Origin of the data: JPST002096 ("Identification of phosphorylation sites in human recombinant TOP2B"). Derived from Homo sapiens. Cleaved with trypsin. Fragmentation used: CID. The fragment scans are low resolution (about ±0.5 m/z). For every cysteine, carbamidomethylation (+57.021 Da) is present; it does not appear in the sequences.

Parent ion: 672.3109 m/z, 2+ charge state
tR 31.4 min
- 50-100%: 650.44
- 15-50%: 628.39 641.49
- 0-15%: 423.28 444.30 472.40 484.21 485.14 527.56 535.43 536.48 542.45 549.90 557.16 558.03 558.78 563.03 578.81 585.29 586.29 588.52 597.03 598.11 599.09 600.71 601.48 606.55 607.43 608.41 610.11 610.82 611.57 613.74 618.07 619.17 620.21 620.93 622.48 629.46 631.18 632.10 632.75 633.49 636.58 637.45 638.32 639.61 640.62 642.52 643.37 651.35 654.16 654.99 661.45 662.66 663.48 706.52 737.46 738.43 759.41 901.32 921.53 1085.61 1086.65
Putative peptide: no confident match
Neutral mass: 1342.607 Da